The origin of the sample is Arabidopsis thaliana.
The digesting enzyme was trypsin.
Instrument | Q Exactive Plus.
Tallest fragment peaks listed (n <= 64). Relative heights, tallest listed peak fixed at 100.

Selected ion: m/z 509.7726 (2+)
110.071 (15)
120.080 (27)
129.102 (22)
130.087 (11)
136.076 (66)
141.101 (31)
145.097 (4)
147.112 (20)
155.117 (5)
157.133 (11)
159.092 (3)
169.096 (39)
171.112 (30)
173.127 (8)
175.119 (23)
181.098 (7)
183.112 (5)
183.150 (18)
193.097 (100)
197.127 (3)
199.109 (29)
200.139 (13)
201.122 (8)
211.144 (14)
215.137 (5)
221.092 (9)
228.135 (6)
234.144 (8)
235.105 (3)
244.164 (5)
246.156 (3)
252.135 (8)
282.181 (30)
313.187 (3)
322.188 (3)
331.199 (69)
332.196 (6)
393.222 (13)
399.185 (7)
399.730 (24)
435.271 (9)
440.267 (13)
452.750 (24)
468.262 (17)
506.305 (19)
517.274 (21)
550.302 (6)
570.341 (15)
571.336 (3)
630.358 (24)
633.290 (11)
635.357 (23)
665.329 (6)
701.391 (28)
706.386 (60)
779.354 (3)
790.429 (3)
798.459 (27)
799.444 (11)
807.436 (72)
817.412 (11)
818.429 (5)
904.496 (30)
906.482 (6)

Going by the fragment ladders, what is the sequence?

The precursor at m/z 509.7726 with charge 2+ has a neutral mass of 1017.531 Da.

The y series is read from the C-terminus and starts from water plus a proton (19.018):
y1 147.112: +128.094 = K
y2 234.144: +87.032 = S
y3 331.199: +97.055 = P
y4 517.274: +186.075 = W
y5 630.358: +113.084 = L/I
y6 701.391: +71.033 = A
What remains between the final y ion and the whole peptide (MH+)? 317.15 = an open gap

That gives [317.15]ALWPSK; these steps do not settle the rest. Any L could be I.

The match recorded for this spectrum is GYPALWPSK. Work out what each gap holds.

317.15 Da is GYP, whose residues add up to 317.138.
Total: 1017.528 Da calculated, 1017.531 Da from the precursor.

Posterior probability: 99%
Annotation:
- 147.112: y1
- 234.144: y2
- 331.199: y3
- 517.274: y4
- 630.358: y5
- 701.391: y6
- 399.730: y7²⁺
- 221.092: b2
- 129.102: y1-H2O
- 130.087: y1-NH3
- 313.187: y3-H2O
- 193.097: a2
- 282.181: internal PAL
- 468.262: internal PALW
- 136.076: imm(Y)
- 159.092: imm(W)